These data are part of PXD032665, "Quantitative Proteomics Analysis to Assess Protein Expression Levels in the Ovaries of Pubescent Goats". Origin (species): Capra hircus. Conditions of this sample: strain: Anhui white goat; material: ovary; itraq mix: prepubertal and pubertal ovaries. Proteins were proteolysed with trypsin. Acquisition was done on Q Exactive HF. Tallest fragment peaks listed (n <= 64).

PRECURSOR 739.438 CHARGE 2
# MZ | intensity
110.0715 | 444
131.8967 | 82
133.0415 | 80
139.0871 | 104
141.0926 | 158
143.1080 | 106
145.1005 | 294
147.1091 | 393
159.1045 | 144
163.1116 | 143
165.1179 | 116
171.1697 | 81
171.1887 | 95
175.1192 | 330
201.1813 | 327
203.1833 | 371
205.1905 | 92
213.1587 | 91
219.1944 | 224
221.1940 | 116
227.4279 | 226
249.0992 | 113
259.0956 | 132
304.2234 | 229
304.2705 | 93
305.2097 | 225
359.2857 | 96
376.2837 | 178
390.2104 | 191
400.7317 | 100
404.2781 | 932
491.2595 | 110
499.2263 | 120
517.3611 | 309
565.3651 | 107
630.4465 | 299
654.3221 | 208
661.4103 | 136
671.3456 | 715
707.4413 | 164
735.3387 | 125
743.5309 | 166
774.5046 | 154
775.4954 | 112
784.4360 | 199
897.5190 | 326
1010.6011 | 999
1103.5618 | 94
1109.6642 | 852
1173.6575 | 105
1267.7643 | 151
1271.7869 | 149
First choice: [+304.2054]-VLLIPM[+15.9949]TAGSR (0.99)
Mods: an iTRAQ 8-plex tag on the N-terminus and oxidation on M6
Elemental formula: C58[13C]7H116N17[15N]O18S
Calculated monoisotopic mass: 1476.8641 Da
Intensity explained: 40%
Backbone bonds with an ion: 7 of 10
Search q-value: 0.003
Source protein: Collagen type XII alpha 1 chain (COL12A1, A0A452F8J7)
Position in protein: 363-373
Species: Capra hircus
Residues the ladder does not order: P5-M6, A8-S10
Assignments: 1010.6011 (y10-CH4SO), 404.2781 (b1), 671.3456 (y7-CH4SO), 175.1192 (y1), 517.3611 (b2), 630.4465 (b3), 305.2097 (cleaved tag), 390.2104 (y4), 376.2837 (a1), 743.5309 (b4), 707.4413 (precursor-CH4SO^2), 735.3387 (y7), 491.2595 (y5)